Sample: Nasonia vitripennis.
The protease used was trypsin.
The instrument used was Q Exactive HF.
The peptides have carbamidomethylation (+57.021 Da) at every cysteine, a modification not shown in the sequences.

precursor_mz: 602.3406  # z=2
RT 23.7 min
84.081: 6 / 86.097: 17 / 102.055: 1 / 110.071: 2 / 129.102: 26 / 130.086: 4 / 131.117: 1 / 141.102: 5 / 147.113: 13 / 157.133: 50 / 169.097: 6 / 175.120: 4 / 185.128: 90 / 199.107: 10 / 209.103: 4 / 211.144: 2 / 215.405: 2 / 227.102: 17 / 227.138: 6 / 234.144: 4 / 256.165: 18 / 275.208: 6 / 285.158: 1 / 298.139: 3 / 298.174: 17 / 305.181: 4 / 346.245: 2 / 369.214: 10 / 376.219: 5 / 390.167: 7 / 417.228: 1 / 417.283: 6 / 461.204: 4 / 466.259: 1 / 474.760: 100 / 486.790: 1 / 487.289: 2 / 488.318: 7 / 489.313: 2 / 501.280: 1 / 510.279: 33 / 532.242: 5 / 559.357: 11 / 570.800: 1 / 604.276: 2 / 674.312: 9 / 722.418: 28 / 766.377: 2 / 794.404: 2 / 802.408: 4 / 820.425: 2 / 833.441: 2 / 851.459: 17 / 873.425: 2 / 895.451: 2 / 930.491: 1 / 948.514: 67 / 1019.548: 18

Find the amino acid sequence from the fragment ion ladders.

For the precursor at m/z 602.3406 in charge state 2+, the neutral mass is 1202.667 Da.

From a start of water plus a proton (19.018), the y ions read from the C-terminal end:
y1 147.113: +128.095 = K
y2 275.208: +128.095 = K
y3 346.245: +71.037 = A
y4 417.283: +71.038 = A
y5 488.318: +71.035 = A
y6 559.357: +71.039 = A
y7 722.418: +163.061 = Y
y8 851.459: +129.041 = E
y9 948.514: +97.055 = P
y10 1019.548: +71.034 = A
Intact peptide (MH+) less the final y ion: 184.13 = maybe A + L/I; order not shown

b ladder, starting at 1.007 for a proton, read from the N-terminus:
b2 185.128: +184.121 = maybe A + L/I; order not shown
b3 256.165: +71.037 = A

The steps fix <gap 184.121>APEYAAAAKK, where a mass stands for residues that they leave open.

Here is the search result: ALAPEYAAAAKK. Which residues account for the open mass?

184.121 = AL (calculated 184.121)
The whole peptide comes to 1202.666 Da, against 1202.667 measured.

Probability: 99%
Explained peaks: 474.760 (y9++); 185.128 (b2); 948.514 (y9); 157.133 (a2); 510.279 (y10++); 722.418 (y7); 129.102 (y1-H2O); 1019.548 (y10); 256.165 (b3); 227.102 (internal PE); 851.459 (y8); 86.097 (Imm-L/I); 147.113 (y1); 559.357 (y6); 199.107 (internal PE-CO); 390.167 (internal PEY); 488.318 (y5); 417.283 (y4); 169.097 (internal AP); 84.081 (Imm-K-NH3); 275.208 (y2); 141.102 (internal AP-CO); 532.242 (internal PEYAA); 461.204 (internal APEY); 130.086 (y1-NH3); 298.139 (internal APE); 346.245 (y3); 102.055 (Imm-E); 417.228 (y8-H2O++); 285.158 (internal AAAA)